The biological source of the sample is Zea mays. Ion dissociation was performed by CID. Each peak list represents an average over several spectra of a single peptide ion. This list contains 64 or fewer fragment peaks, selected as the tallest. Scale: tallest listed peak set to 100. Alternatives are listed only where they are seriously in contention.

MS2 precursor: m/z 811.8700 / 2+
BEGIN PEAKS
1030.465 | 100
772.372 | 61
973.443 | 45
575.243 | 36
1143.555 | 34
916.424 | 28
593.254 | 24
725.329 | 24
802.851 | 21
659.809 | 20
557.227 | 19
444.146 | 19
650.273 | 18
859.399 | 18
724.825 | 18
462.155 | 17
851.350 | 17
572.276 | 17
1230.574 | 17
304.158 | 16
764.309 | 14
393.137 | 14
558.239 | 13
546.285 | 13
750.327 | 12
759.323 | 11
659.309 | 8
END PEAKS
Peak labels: 304.158 (y2) | 393.137 (b4) | 462.155 (b5-H2O) | 546.285 (y4) | 572.276 (y11++) | 575.243 (b6-H2O) | 593.254 (b6) | 650.273 (b7) | 659.309 (y13++) | 724.825 (y14++) | 725.329 (y14++ 13C) | 759.323 (y15-H2O++) | 764.309 (b9) | 772.372 (y6) | 802.851 (p-H2O++) | 851.350 (b10) | 859.399 (y7) | 916.424 (y8) | 973.443 (y9) | 1030.465 (y10) | 1143.555 (y11) | 1230.574 (y12)
Peptide call: SSMSSLGGGSPEEIER, probability 99%
Chemical formula: C64H107N19O28S
Theoretical neutral mass: 1621.7254 Da
Explained intensity: 87%
Protein match: Retinoblastoma-related protein 3 (RBR3, Q3LXA7)
Position in protein: 61-76
Species: Zea mays